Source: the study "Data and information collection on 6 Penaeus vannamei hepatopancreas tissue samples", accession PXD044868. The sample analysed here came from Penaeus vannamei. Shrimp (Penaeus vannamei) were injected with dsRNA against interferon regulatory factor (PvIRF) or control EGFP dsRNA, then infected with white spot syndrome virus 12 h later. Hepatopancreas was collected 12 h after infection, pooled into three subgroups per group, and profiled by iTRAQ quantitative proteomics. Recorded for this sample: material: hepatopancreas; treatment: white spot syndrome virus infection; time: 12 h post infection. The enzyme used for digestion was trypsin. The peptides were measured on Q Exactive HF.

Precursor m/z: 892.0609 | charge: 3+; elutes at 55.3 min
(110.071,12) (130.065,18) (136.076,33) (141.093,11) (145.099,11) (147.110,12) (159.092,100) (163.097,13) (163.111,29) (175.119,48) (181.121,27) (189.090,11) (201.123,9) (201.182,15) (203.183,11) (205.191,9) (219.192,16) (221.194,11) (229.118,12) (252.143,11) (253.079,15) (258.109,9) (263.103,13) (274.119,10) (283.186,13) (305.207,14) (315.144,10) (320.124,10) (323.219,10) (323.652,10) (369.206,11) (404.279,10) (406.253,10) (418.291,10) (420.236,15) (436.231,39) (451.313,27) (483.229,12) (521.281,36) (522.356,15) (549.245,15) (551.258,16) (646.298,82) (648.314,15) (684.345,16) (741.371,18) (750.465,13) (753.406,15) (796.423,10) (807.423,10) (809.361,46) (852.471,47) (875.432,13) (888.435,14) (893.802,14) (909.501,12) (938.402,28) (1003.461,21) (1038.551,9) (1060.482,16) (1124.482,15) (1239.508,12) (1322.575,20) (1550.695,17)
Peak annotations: [(175.12, "y1"), (549.25, "y5"), (646.30, "y6"), (323.65, "y6++"), (809.36, "y7"), (938.40, "y8"), (1124.48, "y9"), (1239.51, "y10"), (521.28, "b2"), (684.35, "b3"), (741.37, "b4"), (888.44, "b5"), (1003.46, "b6"), (1060.48, "b7"), (1322.58, "b9"), (1550.70, "b11"), (201.12, "int(DL-CO)"), (229.12, "int(DL)"), (263.10, "int(FD)"), (320.12, "int(GFD)"), (136.08, "Imm-Y"), (159.09, "Imm-W")]
Top candidate: (+304.21)-TDYGFDGFDLDWEYPGAMDR (0.99)
Mods: an iTRAQ 8-plex tag on the N-terminus
Backbone bonds with an ion: 14 of 19
Organism: Penaeus vannamei
Measured neutral mass: 2673.161 Da
Stretches of unproven order: T1-D2, F8-D9, G16-D19